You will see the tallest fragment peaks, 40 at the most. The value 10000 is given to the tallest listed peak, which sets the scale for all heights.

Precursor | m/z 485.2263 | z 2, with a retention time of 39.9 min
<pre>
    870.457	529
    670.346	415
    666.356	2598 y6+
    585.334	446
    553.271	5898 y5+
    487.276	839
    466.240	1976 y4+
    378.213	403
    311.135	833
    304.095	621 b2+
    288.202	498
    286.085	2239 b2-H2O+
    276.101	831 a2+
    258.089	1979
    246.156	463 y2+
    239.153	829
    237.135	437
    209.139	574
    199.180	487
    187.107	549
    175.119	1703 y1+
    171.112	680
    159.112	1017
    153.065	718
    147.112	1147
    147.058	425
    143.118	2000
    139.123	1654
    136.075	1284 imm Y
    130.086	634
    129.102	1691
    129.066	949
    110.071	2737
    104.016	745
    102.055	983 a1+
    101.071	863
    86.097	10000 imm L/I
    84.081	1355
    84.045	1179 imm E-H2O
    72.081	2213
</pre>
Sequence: EC[+71.0371]ISGYAR
Conf.: near certain
Modifications: propionamide on C2
Theoretical neutral mass: 968.4386 Da
Precursor mass error: -0.5 ppm
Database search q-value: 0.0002
Stretches of unproven order: E1-C2, G5-Y6

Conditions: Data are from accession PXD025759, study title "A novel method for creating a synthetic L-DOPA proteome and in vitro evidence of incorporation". Sample from Homo sapiens. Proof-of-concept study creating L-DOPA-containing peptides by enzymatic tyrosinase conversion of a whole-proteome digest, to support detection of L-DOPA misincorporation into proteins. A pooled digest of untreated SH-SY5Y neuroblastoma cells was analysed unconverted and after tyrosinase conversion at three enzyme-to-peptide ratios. Recorded for this sample: strain: SH-SY5Y; material: cell lysate tryptic digest (pooled, untreated cells); treatment: none (unconverted control digest); dose: none. The protein sample was treated with trypsin for digestion. The mass spectrometer was Q Exactive.